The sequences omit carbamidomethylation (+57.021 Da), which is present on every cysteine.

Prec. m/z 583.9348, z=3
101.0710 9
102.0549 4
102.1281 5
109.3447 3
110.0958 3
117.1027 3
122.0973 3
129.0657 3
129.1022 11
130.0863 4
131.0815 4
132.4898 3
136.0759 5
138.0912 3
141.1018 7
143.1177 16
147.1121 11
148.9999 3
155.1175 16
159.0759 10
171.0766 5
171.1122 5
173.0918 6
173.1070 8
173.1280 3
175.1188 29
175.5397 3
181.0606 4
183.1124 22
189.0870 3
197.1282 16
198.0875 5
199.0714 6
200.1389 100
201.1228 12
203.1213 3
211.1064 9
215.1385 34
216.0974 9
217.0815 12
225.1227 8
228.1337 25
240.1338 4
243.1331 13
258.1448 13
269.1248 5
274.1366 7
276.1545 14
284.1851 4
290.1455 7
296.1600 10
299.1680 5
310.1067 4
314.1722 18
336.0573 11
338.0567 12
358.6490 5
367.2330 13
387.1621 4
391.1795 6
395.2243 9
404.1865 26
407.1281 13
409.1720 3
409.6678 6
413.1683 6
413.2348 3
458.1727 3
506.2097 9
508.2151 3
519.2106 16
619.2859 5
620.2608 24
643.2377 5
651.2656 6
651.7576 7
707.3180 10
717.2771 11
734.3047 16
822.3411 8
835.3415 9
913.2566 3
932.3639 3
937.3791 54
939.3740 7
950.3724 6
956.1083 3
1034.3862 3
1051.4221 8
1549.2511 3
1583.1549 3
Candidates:
#1 ELAVQSATDTNTDNDR (0.99)
Molecular formula: C68H112N22O32
Monoisotopic mass: 1748.7813 Da
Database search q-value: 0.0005
Measured neutral mass: 1748.783 Da
Order not shown by the fragments: E1-L2, Q5-A7
Explained peaks: 101.07 Imm-Q, 102.05 a1, 175.12 y1, 215.14 a2, 225.12 b2-H2O, 243.13 b2, 290.15 y2, 296.16 b3-H2O, 299.17 internal AVQ, 314.17 b3, 358.65 y6-H2O++, 387.16 y3-NH3, 395.22 b4-H2O, 404.19 y3, 409.17 y7-H2O++, 409.67 y7-NH3++, 413.23 b4, 519.21 y4, 620.26 y5, 717.28 y6-NH3, 734.30 y6, 835.34 y7, 932.36 y8-H2O, 950.37 y8, 1034.39 y9-NH3, 1051.42 y9

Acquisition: Peptides were generated by digestion with trypsin. Measurements were performed with Q Exactive as the instrument. The peak lists were processed by MaxQuant, which moves fragments of known charge to their 1+ m/z.